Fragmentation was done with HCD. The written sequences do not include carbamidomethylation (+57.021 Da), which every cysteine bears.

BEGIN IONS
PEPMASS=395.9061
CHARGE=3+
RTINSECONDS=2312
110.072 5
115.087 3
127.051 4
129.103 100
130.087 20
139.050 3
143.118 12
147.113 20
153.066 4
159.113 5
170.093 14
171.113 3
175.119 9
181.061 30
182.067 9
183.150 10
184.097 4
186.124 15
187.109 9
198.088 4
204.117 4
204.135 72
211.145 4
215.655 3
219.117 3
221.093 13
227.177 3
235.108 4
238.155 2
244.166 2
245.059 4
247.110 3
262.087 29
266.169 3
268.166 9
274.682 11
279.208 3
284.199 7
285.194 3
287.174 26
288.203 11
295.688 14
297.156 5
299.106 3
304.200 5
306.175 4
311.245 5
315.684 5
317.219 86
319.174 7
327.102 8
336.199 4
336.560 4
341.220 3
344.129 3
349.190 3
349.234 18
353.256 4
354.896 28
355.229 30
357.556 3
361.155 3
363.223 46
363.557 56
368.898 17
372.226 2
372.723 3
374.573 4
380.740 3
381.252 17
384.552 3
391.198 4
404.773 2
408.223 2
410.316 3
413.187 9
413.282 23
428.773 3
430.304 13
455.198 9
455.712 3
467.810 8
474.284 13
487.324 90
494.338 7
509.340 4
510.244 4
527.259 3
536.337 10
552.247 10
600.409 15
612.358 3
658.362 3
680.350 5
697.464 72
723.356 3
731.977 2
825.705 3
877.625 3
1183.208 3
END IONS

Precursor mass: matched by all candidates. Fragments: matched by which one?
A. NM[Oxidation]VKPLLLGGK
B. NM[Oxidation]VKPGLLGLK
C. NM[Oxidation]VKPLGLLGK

Answer: C

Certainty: 0.99
Peaks accounted for:
y1-H2O	129.103
y1-NH3	130.087
internal-LG-CO	143.118
y1	147.113
y3^2+	159.113
internal-LG	171.113
internal-PL-CO	183.150
y2-H2O	186.124
y2-NH3	187.109
b2-CH4SO	198.088
y2	204.135
internal-PL	211.145
y4^2+	215.655
internal-M[Oxidation]V-CO	219.117
internal-LL	227.177
y5^2+	244.166
b2-NH3	245.059
internal-M[Oxidation]V	247.110
b2	262.087
internal-PLG	268.166
internal-LGL	284.199
b3-CH4SO	297.156
y3	317.219
internal-GLLG	341.220
b3-NH3	344.129
y7^2+	349.234
b3	361.155
p-CH4SO^3+	374.573
internal-PLGL	381.252
y8-NH3^2+	404.773
y8^2+	413.282
y4	430.304
y5	487.324
internal-PLGLL	494.338
y10^2+	536.337
y6	600.409
y7	697.464